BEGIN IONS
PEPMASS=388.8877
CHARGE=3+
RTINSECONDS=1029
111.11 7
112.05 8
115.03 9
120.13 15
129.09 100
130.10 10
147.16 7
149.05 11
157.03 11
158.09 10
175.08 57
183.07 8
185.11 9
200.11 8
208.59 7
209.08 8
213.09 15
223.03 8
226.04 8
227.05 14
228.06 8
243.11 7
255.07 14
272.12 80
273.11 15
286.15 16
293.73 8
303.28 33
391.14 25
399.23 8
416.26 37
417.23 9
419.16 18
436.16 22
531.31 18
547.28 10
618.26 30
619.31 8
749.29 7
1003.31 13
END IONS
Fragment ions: 147.16 is y1, 416.26 is y4, 208.59 is y4^2+, 547.28 is y10^2+, 185.11 is b2, 272.12 is b3, 419.16 is b4, 749.29 is b7, 129.09 is y1-H2O, 243.11 is y2-NH3, 399.23 is y4-NH3, 157.03 is a2, 391.14 is a4, 417.23 is y4 M+1
Candidates:
  ALSM[Oxidation]MAKVGLK, probability 0.75
  ALSMM[Oxidation]AKVGLK, probability 0.20
Source protein: Dipeptide transport ATP-binding protein DppF (dppF, P37313); Taxon: Escherichia coli; Precursor neutral mass: 1163.641 Da

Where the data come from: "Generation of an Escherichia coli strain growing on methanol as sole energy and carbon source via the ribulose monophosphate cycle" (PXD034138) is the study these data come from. Species of origin: Escherichia coli. Recorded for this sample: material: cells. Digestion enzyme: trypsin. Instrument for these spectra: Orbitrap Fusion Lumos. Fragment masses are of low resolution, good to about 0.5 m/z.